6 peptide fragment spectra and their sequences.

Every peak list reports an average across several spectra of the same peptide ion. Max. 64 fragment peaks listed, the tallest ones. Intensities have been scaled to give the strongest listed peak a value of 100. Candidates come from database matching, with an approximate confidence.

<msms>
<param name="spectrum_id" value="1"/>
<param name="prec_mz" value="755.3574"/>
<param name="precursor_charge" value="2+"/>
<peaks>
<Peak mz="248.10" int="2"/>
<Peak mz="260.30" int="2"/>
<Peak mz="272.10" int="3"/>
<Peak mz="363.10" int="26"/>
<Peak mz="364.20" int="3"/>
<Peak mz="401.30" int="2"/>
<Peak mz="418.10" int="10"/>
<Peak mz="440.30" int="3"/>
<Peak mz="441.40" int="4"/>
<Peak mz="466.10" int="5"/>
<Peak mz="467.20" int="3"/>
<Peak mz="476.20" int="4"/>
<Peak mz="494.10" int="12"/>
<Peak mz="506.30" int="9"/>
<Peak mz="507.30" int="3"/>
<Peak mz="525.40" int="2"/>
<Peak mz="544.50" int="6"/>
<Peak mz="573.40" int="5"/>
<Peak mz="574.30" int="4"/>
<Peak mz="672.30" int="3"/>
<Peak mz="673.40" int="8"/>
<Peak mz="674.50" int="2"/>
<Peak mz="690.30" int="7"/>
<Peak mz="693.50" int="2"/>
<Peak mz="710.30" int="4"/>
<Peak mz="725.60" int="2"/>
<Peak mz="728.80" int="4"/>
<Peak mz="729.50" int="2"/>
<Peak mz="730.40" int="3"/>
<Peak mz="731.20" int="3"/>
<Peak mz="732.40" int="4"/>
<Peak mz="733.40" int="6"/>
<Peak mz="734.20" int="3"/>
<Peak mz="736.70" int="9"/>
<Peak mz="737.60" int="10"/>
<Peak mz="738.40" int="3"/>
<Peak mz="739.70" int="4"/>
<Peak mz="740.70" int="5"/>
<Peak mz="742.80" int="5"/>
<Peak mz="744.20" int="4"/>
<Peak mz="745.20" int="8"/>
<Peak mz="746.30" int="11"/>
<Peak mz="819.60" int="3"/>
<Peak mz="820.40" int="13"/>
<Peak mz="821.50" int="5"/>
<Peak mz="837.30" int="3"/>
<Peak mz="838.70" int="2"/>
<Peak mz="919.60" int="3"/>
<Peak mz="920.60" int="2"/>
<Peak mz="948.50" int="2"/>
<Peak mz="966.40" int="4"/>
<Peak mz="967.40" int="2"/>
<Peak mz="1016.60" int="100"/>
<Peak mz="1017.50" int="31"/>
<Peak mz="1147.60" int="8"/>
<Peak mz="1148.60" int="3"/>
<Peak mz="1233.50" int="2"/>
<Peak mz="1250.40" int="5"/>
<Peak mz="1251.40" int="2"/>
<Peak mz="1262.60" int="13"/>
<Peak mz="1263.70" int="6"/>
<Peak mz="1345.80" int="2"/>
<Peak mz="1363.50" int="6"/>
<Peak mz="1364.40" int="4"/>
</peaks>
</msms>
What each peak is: y6 at 673.40; y7 at 820.40; y8 at 919.60; y9 at 1016.60; y10 at 1147.60; y11 at 1262.60; b2 at 248.10; b3 at 363.10; b4 at 494.10; b6 at 690.30; b7 at 837.30; b8 at 966.40; b11 at 1250.40; b12 at 1363.50; b4-H2O at 476.20; b6-H2O at 672.30; b11-NH3 at 1233.50; a4 at 466.10; parent-H2O++ at 746.30; b3 isotope at 364.20; y6 isotope at 674.50; y7 isotope at 821.50; y8 isotope at 920.60; b8 isotope at 967.40; y9 isotope at 1017.50; y10 isotope at 1148.60; b11 isotope at 1251.40; y11 isotope at 1263.70; b12 isotope at 1364.40
Peptide: SC[Carbamidomethyl]DMPVFENAVIK
Match confidence: 99%
Other candidates: -

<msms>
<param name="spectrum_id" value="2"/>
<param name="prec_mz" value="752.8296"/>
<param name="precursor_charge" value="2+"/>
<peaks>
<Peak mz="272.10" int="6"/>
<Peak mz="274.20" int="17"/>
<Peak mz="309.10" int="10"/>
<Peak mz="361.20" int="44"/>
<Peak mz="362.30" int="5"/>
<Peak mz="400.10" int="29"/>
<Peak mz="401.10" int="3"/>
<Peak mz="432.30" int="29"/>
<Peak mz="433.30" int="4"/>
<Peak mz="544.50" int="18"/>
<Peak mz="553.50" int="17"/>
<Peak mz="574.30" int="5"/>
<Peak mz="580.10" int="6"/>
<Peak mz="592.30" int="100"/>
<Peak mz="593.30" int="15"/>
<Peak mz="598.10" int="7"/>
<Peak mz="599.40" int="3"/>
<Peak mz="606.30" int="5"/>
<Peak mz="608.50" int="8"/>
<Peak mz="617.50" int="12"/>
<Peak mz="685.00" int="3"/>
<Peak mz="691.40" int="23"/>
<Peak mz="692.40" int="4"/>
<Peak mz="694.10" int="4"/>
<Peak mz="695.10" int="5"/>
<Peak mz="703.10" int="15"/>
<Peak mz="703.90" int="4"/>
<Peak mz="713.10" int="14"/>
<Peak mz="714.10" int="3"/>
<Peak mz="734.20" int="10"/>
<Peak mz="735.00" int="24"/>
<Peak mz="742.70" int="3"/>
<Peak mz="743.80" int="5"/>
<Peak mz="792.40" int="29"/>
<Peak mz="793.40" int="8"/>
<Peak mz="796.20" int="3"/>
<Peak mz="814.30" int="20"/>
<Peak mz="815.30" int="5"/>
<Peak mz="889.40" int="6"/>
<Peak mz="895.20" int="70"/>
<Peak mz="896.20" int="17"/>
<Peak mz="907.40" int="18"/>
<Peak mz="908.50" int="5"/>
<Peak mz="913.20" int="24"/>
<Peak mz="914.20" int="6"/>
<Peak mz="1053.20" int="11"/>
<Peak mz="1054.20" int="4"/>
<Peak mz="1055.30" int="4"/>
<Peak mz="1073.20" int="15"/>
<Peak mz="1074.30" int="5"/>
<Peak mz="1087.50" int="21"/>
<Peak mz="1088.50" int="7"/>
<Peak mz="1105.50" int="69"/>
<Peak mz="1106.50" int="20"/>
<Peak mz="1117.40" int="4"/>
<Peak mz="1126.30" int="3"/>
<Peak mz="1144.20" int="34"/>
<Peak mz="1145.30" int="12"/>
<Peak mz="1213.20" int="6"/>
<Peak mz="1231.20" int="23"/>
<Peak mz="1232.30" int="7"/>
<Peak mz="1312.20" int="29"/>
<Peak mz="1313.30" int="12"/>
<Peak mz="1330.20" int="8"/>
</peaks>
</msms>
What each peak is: y2 at 274.20; y3 at 361.20; y4 at 432.30; y5 at 592.30; y6 at 691.40; y7 at 792.40; y8 at 907.40; y10 at 1105.50; y10++ at 553.50; y11++ at 617.50; b2 at 272.10; b3 at 400.10; b5 at 598.10; b6 at 713.10; b7 at 814.30; b8 at 913.20; y5-H2O at 574.30; y8-H2O at 889.40; y10-H2O at 1087.50; b5-H2O at 580.10; b7-H2O at 796.20; b9-H2O at 1055.30; parent-H2O++ at 743.80; y3 isotope at 362.30; b3 isotope at 401.10; y4 isotope at 433.30; y5 isotope at 593.30; y6 isotope at 692.40; b6 isotope at 714.10; y7 isotope at 793.40; b7 isotope at 815.30; y8 isotope at 908.50; b8 isotope at 914.20; y10 isotope at 1106.50
Peptide: Q[Gln->pyro-Glu]C[Carbamidomethyl]QPTDTVC[Carbamidomethyl]ASVR
Match confidence: 99%
Other candidates: -

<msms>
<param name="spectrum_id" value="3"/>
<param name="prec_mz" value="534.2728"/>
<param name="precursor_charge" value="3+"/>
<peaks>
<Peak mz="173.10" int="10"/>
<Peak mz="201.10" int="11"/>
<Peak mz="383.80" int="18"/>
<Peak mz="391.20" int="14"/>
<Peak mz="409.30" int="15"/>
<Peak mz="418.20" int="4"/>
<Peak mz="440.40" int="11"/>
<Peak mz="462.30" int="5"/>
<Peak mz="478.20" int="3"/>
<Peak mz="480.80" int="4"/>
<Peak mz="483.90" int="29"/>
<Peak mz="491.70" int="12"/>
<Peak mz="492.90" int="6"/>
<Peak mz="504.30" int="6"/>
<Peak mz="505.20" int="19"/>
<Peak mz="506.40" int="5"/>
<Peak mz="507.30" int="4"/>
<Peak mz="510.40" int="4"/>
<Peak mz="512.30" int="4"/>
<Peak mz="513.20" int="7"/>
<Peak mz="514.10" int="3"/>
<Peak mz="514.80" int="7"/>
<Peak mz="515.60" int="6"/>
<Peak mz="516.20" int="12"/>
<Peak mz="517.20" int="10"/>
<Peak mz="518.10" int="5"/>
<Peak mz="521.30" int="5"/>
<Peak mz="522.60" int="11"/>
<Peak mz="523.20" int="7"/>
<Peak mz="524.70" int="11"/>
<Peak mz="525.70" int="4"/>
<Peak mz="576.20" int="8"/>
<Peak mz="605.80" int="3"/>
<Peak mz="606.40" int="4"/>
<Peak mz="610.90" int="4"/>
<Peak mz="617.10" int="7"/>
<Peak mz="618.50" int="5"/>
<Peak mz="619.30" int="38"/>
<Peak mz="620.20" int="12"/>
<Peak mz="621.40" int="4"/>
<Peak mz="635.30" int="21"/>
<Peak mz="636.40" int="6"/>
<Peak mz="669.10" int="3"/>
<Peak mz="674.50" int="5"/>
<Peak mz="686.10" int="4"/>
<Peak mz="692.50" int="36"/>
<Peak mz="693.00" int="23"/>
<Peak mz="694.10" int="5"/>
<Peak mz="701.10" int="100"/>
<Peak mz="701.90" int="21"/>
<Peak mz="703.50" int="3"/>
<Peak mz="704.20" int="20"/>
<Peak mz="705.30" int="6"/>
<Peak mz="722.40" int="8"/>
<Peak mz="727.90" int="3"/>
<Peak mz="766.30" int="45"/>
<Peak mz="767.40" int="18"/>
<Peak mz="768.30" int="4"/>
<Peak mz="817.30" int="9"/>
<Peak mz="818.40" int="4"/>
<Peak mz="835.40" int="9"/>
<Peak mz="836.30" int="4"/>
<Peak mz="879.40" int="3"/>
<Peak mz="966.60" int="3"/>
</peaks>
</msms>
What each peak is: y3 at 391.20; y4 at 505.20; y5 at 619.30; y6 at 766.30; y6++ at 383.80; y7 at 879.40; y7++ at 440.40; y8++ at 483.90; y10++ at 576.20; y12++ at 701.10; b2 at 201.10; b6 at 635.30; b7 at 722.40; b8 at 835.40; b8++ at 418.20; b9++ at 491.70; b11++ at 605.80; b13++ at 727.90; b5-H2O at 504.30; b8-H2O++ at 409.30; a2 at 173.10; y4 isotope at 506.40; y5 isotope at 620.20; b6 isotope at 636.40; y6 isotope at 767.40; b8 isotope at 836.30
Peptide: SLYSAISLFNNPM[Oxidation]K
Match confidence: 99%
Other candidates: -

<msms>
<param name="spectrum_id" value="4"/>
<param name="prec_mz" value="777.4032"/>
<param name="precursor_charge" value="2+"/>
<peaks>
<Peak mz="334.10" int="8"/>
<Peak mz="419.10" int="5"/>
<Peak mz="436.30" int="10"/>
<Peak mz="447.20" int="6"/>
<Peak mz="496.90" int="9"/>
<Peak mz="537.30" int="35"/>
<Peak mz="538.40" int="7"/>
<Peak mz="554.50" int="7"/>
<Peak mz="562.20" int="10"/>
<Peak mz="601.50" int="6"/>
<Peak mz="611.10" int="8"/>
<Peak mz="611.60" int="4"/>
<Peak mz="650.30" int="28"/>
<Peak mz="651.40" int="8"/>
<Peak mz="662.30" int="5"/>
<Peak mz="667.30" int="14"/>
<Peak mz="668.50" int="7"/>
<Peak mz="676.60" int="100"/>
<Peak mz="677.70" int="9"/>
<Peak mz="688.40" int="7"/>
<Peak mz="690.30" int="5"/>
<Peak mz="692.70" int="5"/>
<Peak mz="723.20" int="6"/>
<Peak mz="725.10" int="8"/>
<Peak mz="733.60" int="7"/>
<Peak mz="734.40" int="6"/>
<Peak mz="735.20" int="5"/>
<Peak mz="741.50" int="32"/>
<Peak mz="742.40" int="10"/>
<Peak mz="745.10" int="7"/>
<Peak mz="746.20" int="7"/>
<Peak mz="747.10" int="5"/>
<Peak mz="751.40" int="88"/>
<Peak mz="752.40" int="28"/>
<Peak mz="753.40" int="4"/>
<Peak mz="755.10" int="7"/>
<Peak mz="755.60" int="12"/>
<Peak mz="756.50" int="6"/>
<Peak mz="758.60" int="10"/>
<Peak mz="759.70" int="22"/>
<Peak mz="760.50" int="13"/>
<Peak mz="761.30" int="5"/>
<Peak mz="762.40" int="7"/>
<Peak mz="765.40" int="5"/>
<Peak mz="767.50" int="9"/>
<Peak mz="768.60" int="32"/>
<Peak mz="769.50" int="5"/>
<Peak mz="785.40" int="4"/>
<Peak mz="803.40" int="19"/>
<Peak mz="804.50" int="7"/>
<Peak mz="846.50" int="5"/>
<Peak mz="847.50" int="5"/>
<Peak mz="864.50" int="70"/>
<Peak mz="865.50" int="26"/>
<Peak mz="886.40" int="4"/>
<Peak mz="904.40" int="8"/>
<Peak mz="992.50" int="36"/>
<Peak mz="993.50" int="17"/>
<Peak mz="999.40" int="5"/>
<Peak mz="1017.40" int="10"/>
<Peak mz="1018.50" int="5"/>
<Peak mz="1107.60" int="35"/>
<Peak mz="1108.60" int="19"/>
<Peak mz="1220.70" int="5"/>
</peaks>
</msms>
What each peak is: y3 at 436.30; y4 at 537.30; y5 at 650.30; y6 at 751.40; y7 at 864.50; y8 at 992.50; y8++ at 496.90; y9 at 1107.60; y10 at 1220.70; y11++ at 676.60; b3 at 334.10; b4 at 447.20; b5 at 562.20; b6 at 690.30; b7 at 803.40; b8 at 904.40; b9 at 1017.40; y7-H2O at 846.50; y7-NH3 at 847.50; b7-H2O at 785.40; b8-H2O at 886.40; a6 at 662.30; parent-H2O++ at 768.60; y4 isotope at 538.40; y5 isotope at 651.40; y6 isotope at 752.40; b7 isotope at 804.50; y7 isotope at 865.50; y8 isotope at 993.50; b9 isotope at 1018.50; y9 isotope at 1108.60
Peptide: SDMIDKLTLTFNR
Match confidence: 99%
Other candidates: -

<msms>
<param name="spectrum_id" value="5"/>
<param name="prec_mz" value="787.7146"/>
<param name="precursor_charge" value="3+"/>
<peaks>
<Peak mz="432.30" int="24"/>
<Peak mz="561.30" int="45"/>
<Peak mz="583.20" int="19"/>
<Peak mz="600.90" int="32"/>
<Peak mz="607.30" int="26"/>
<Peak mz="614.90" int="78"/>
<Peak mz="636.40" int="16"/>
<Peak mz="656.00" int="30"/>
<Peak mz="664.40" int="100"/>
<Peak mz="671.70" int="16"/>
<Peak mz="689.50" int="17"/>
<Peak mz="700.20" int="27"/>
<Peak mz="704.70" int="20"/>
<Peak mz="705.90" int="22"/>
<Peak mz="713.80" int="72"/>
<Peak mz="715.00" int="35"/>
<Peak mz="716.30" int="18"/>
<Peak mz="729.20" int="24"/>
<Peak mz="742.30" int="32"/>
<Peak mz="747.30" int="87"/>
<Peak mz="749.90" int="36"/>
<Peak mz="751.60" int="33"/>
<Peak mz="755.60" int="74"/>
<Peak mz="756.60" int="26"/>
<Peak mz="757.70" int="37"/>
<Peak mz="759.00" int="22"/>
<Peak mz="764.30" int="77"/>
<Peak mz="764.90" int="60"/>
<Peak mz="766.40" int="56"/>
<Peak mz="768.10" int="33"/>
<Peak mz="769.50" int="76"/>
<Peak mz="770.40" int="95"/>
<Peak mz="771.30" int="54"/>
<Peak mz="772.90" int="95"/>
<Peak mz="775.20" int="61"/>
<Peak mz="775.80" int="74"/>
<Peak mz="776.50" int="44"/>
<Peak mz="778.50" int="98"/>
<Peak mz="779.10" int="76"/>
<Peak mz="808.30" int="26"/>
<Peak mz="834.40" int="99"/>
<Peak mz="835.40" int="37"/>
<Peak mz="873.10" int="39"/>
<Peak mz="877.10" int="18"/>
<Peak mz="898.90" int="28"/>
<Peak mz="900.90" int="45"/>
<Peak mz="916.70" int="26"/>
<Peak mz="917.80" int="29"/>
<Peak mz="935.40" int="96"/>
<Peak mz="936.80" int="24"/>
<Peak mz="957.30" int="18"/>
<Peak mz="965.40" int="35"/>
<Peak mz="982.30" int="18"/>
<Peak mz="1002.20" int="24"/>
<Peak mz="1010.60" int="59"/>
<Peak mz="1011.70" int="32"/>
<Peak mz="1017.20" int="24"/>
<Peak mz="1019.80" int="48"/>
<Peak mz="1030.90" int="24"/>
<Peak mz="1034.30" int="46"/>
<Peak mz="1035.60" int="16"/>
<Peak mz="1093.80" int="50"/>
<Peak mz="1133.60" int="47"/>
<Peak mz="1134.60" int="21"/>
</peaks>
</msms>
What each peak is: y3 at 432.30; y4 at 561.30; y5 at 747.30; y6 at 834.40; y7 at 935.40; y9 at 1133.60; y12++ at 742.30; y15++ at 898.90; y17++ at 1019.80; b6 at 808.30; b10++ at 614.90; b11++ at 664.40; b12++ at 713.80; b13++ at 764.30; b15++ at 900.90; b16++ at 965.40; y6 isotope at 835.40; y9 isotope at 1134.60
Peptide: YC[Carbamidomethyl]QLENAHLVVVTSWEEQR
Match confidence: 99%
Other candidates: -

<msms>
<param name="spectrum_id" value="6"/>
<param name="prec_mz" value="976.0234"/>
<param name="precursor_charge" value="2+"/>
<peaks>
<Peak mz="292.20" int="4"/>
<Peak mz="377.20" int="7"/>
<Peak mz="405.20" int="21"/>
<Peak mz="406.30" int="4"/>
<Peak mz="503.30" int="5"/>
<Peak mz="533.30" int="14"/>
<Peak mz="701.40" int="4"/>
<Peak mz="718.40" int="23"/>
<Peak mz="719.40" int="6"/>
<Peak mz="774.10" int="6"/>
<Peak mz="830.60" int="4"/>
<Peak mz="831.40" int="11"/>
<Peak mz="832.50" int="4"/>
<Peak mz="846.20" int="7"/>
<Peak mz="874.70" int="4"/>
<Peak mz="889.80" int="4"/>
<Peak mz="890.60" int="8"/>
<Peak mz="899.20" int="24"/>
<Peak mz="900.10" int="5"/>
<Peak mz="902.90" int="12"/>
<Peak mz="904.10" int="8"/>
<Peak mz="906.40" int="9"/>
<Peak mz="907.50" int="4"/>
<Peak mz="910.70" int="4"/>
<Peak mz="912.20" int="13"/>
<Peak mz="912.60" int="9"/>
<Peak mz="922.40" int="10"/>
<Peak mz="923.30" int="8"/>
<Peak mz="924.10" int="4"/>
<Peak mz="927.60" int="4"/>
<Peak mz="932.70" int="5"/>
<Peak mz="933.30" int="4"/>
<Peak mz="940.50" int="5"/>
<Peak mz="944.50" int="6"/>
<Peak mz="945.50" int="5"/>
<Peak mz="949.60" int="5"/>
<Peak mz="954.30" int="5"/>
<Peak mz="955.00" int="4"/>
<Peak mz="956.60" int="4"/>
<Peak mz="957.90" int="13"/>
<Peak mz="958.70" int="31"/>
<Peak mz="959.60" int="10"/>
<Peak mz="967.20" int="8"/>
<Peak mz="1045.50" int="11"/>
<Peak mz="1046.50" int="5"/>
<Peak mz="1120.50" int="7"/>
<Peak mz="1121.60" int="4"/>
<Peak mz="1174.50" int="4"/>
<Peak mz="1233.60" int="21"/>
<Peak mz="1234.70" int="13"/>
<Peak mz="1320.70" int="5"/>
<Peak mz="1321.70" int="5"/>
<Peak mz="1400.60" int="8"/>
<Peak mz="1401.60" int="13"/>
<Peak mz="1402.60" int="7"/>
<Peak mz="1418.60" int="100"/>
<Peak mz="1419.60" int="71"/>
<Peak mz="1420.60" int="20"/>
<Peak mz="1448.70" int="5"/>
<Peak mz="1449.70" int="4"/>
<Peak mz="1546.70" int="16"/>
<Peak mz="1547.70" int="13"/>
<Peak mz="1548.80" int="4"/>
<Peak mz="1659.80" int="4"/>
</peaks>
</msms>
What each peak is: y5 at 503.30; y7 at 718.40; y8 at 831.40; y9 at 944.50; y10 at 1045.50; y11 at 1174.50; y12 at 1321.70; y13 at 1418.60; y14 at 1546.70; y14++ at 774.10; y15 at 1659.80; y15++ at 830.60; y16++ at 899.20; b3 at 292.20; b4 at 405.20; b5 at 533.30; b8 at 906.40; b10 at 1120.50; b11 at 1233.60; b12 at 1320.70; b13 at 1448.70; b17++ at 902.90; y13-H2O at 1400.60; y13-NH3 at 1401.60; a4 at 377.20; parent-H2O++ at 967.20; b4 isotope at 406.30; y7 isotope at 719.40; y8 isotope at 832.50; b8 isotope at 907.50; y10 isotope at 1046.50; b10 isotope at 1121.60; b11 isotope at 1234.70; y13-NH3 isotope at 1402.60; y13 isotope at 1419.60; b13 isotope at 1449.70; y14 isotope at 1547.70
Peptide: PGHLKPFETLLSQNQGGK
Match confidence: 99%
Other candidates: -

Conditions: Organism: Rattus norvegicus. Acquired with CID fragmentation. The fragment scans are low resolution (about ±0.5 m/z).